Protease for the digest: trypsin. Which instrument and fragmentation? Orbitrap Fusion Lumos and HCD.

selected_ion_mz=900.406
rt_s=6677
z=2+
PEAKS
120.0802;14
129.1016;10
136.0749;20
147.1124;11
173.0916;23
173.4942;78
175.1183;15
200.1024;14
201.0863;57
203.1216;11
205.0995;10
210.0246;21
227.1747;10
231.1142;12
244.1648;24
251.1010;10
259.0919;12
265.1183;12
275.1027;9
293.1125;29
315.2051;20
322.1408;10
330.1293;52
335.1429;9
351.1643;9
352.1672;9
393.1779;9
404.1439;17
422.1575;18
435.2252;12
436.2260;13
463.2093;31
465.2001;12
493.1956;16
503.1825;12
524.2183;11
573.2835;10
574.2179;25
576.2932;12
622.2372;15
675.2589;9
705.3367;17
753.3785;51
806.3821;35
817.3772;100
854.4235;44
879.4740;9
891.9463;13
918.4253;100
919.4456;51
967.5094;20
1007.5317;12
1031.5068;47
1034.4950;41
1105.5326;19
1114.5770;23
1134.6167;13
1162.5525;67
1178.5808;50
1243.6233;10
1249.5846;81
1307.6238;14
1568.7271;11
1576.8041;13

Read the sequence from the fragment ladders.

Precursor at m/z 900.406 and 2+, hence neutral mass 1798.797 Da.

Series: y; read from: C-terminus; start: water plus a proton (19.018):
y1 147.1124: +128.0946 = K
y2 244.1648: +97.0524 = P
y3 315.2051: +71.0403 = A
y5 573.2835: +258.0784 = a mass that would fit E + E
y7 817.3772: +244.0937 = a mass that would fit M(+15.99) + P
y8 918.4253: +101.0481 = T
y9 1031.5068: +113.0815 = L/I
y10 1178.5808: +147.0740 = F
y11 1307.6238: +129.0430 = E
Last y -> MH+ (whole peptide): 492.18 = unidentified residues

b series | from N-terminus | start H+ (1.007):
b2 201.0863: +200.0790 = a mass that would fit A + E
b3 330.1293: +129.0430 = E
b4 493.1956: +163.0663 = Y
b5 622.2372: +129.0416 = E

From these steps alone: [gap 200.0790]EYEFLT[gap 244.0937][gap 258.0784]APK. Each L may be isoleucine.

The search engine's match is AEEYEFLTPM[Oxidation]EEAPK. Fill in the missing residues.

AE accounts for the 200.0790 gap (calc. 200.080).
PM[Oxidation] accounts for the 244.0937 gap (calc. 244.088).
EE accounts for the 258.0784 gap (calc. 258.085).
Calculated mass 1798.797 Da; observed 1798.797 Da.

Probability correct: 99%
Interpreted peaks: imm F at 120.0802, y1-H2O at 129.1016, imm Y at 136.0749, y1 at 147.1124, a2 at 173.0916, b2 at 201.0863, y2 at 244.1648, y3 at 315.2051, b3 at 330.1293, int(EEY-H2O) at 404.1439, int(EEY) at 422.1575, a4 at 465.2001, b4 at 493.1956, int(PM[Oxidation]EE) at 503.1825, y5 at 573.2835, int(PM[Oxidation]EEA) at 574.2179, b5 at 622.2372, y7-CH4SO at 753.3785, y7 at 817.3772, y8-CH4SO at 854.4235, y8 at 918.4253, y9-CH4SO at 967.5094, y9 at 1031.5068, y10-CH4SO at 1114.5770, y10 at 1178.5808, y11-CH4SO at 1243.6233, y11 at 1307.6238